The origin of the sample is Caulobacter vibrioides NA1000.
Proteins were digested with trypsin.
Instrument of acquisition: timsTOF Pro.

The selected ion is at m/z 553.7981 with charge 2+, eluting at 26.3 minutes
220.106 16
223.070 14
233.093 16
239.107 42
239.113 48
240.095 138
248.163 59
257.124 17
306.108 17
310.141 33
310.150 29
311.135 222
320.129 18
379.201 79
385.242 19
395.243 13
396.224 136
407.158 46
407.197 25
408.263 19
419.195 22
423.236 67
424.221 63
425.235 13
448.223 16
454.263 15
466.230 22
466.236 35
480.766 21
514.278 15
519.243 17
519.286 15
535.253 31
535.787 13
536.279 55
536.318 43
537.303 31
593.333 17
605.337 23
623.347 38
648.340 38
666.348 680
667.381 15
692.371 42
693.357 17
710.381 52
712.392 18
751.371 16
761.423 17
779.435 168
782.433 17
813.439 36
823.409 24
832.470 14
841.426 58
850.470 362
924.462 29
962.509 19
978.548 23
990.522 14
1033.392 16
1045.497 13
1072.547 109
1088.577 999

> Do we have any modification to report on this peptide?
No modification to report.

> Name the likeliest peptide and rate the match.
* QQAIISSMTK (near certain, 99%)

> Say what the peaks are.
233.09 MT internal, 239.11 b2-H2O, 240.10 b2-NH3, 248.16 y2, 257.12 b2, 310.15 b3-H2O, 311.14 b3-NH3, 320.13 SMT internal, 379.20 y3, 385.24 AIIS internal, 407.16 SSMT internal, 419.20 ISSM internal, 423.24 b4-H2O, 424.22 b4-NH3, 448.22 y4-H2O, 466.23 y4, 480.77 y9-H2O(2+), 535.25 y5-H2O, 536.32 b5-H2O, 537.30 b5-NH3, 623.35 b6-H2O, 648.34 y6-H2O, 666.35 y6, 710.38 b7-H2O, 761.42 y7-H2O, 779.44 y7, 832.47 y8-H2O, 841.43 b8-H2O, 850.47 y8

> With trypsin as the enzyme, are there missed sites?
The peptide contains none.

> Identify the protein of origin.
Signal recognition particle protein (srp, A0A0H3CCF4), residues 377 to 386.

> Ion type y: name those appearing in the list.
y2, y3, y4, y6, y7 and y8.